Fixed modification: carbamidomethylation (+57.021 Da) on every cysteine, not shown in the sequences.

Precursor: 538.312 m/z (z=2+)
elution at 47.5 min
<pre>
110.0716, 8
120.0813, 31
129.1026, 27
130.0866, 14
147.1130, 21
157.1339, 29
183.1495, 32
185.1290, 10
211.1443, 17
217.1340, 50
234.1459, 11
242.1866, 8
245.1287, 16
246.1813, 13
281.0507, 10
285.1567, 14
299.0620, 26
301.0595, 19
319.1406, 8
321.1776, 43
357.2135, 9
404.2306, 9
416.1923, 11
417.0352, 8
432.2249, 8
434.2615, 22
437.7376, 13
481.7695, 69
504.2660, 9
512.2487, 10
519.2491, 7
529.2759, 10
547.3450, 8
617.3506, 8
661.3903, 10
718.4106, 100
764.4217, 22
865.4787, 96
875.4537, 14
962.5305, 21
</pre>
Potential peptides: {"LPFGNIISSK": "99%"}
PTMs: none; Theoretical neutral mass: 1074.6073 Da; Explained intensity: 75%; Source protein: CUGBP Elav-like family member 5 (CELF5, Q8N6W0); Measured neutral mass: 1074.609 Da; Order not shown by the fragments: none
Assigned peaks:
718.41,y7
865.48,y8
481.77,y9^2+
217.13,PF-CO internal
321.18,y3
183.15,a2
120.08,immonium F
129.10,y1-H2O
434.26,y4
962.53,y9
147.11,y1
211.14,b2
245.13,PF internal
285.16,GNI internal
130.09,y1-NH3
416.19,PFGN internal
234.15,y2
661.39,y6
529.28,b5
512.25,b5-NH3
319.14,FGN internal
547.35,y5
432.22,FGNI internal

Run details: Sample species: Homo sapiens. The technique used to fragment the peptides was HCD.